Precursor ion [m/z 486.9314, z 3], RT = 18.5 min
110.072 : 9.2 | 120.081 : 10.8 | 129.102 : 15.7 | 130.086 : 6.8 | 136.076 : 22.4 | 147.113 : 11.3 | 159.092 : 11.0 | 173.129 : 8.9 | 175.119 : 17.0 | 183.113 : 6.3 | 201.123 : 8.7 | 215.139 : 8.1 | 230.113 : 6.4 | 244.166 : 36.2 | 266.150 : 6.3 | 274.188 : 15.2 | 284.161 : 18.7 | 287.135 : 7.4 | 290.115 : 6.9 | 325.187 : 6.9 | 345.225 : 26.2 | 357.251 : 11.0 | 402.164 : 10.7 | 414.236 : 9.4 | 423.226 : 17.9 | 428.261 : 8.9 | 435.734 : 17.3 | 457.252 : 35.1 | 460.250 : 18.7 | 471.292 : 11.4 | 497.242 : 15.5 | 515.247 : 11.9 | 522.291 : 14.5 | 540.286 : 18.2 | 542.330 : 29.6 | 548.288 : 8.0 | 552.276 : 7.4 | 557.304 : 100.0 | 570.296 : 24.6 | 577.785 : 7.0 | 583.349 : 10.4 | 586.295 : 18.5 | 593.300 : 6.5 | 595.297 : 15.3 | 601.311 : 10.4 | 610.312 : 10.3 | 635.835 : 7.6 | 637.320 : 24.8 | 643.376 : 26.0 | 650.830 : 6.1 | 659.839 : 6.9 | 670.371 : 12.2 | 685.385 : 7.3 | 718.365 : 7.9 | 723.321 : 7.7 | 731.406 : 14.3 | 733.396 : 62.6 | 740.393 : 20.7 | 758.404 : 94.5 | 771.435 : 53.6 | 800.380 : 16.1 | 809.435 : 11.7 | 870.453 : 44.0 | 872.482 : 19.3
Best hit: LTQASSIDTANLPK, 0.99
PTMs: none
Backbone bonds with an ion: 9 of 13
Protein: Alpha-glucan water dikinase-like N-terminal Ig-like domain-containing protein (PPAR00522_LOCUS14156, A0A7S0V7M8)
Position in protein: 100-113
Observed mass: 1457.772 Da
Order not fixed by the main ion series: L1-T2, Q3-A4, S5-I7
Fragment annotation: y1-H2O 129.102; y1-NH3 130.086; y1 147.113; b2 215.139; y2 244.166; internal-QAS 287.135; b3-H2O 325.187; y3 357.251; internal-DTAN 402.164; b4 414.236; y4 471.292; y5 542.330; y6 643.376; y7-H2O 740.393; y7 758.404

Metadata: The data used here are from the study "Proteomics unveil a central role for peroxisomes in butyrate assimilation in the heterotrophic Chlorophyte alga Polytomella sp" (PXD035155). Taxon: Polytomella sp. SAG 198.80. Digestion protease: trypsin. Instrument = Q Exactive HF.